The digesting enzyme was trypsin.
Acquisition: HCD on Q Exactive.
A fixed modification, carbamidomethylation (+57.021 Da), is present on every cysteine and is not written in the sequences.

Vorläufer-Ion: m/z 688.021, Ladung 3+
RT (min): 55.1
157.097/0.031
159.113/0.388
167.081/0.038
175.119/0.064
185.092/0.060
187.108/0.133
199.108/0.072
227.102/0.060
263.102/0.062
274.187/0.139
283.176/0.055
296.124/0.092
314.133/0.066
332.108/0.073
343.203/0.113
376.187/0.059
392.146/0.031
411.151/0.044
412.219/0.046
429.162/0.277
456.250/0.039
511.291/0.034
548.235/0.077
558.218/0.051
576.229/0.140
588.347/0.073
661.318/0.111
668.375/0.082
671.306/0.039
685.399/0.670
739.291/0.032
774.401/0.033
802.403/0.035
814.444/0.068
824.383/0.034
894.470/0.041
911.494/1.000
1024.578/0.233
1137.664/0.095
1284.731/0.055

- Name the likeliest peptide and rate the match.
  SVYPSEDFLLPEPGKEVR
How sure: 0.99

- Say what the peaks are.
  y1: 175.119
y2: 274.187
y5: 588.347
y6: 685.399
y6^2+: 343.203
y7: 814.444
y8: 911.494
y8^2+: 456.250
y9: 1024.578
y10: 1137.664
y11: 1284.731
b2: 187.108
y6-NH3: 668.375
y8-NH3: 894.470
a2: 159.113
int PS-CO: 157.097
int PS-H2O: 167.081
int PS: 185.092
int PE-CO: 199.108
int PE: 227.102
int DF: 263.102
int PGK: 283.176
int PSE-H2O: 296.124
int PSE: 314.133
int SED: 332.108
int DFL: 376.187
int EDF: 392.146
int EPGK: 412.219
int PSED: 429.162
int PGKEV: 511.291
int PSEDF: 576.229

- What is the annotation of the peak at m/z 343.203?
  The signal at m/z 343.203 is annotated y6^2+: the last 6 residues (PGKEVR), charge 2+.